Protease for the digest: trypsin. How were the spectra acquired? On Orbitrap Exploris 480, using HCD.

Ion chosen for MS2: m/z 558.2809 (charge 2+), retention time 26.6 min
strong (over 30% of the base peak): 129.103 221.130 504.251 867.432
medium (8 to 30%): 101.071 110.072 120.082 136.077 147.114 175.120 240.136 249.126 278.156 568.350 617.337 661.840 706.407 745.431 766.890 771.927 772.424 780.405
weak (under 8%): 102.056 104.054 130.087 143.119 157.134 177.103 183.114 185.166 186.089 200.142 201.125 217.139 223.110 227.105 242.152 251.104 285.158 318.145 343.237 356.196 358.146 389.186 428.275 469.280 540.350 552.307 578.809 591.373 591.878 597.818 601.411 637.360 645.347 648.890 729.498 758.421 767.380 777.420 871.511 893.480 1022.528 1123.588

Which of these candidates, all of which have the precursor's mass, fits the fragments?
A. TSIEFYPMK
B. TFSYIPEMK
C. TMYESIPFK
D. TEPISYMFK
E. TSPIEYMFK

B, namely TFSYIPEMK. Matches among the b and y ions: 2 for A, 7 for B, 1 for C, 1 for D and 1 for E.

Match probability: 0.99
Peak identities:
102.056,immonium E
104.054,immonium M
120.082,immonium F
129.103,y1-H2O
130.087,y1-NH3
136.077,immonium Y
147.114,y1
221.130,a2
223.110,internal SY-CO
227.105,internal PE
249.126,b2
251.104,internal SY
278.156,y2
318.145,b3-H2O
358.146,internal PEM
389.186,y3-H2O
504.251,y4
617.337,y5
780.405,y6
867.432,y7
Likely interfering peptide: LAGGVAVIQVGAATETEMKEKK, 4+, precursor 558.31. Ions: b3 242.152, b6 469.280, b7 568.350, y7 893.480, y8 1022.528